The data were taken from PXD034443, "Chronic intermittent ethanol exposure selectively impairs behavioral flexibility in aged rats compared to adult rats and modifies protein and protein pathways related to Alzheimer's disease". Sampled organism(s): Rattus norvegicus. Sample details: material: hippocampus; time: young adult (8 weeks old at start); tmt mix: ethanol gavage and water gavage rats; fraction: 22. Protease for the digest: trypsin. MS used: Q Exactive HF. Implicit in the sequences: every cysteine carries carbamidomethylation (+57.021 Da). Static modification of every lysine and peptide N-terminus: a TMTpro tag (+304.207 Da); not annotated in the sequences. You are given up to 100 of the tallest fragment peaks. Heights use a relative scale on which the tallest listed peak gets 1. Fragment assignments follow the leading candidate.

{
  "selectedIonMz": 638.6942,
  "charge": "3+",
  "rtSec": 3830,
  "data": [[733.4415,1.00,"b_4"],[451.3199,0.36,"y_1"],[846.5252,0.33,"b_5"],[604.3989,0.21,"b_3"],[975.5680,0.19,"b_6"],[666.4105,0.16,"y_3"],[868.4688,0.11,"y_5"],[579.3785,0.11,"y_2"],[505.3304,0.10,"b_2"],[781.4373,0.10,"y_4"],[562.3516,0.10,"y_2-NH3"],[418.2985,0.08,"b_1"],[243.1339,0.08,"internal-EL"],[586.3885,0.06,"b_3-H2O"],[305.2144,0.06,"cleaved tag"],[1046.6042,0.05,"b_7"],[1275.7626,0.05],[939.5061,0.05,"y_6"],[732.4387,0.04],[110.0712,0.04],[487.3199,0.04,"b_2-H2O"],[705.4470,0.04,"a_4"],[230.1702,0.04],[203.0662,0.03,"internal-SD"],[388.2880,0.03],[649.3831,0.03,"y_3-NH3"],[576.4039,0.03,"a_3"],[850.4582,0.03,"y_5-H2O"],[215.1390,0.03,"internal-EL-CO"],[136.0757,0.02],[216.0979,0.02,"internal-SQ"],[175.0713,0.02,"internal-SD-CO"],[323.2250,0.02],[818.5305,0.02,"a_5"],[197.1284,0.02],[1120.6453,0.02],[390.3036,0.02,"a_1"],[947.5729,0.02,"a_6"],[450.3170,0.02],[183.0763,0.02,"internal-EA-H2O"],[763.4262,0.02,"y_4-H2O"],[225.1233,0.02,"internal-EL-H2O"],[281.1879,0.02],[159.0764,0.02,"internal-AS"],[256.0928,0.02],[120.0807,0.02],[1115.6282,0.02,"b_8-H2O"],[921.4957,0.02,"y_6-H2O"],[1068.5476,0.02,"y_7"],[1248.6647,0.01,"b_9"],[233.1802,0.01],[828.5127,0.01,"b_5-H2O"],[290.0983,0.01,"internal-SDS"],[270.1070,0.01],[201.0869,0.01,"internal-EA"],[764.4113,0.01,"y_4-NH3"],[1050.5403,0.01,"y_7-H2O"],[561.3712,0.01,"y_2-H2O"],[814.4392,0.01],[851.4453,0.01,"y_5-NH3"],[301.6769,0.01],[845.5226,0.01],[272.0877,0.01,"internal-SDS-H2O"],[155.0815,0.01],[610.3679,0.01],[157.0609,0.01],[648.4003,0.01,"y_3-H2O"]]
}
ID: LSVELEASDSQK
Conf.: 0.99
Alternatives: -
Monoisotopic mass: 1913.0603 Da
Precursor mass error: +0.3 ppm
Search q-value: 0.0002
Species: Rattus norvegicus
Order not shown by the fragments: none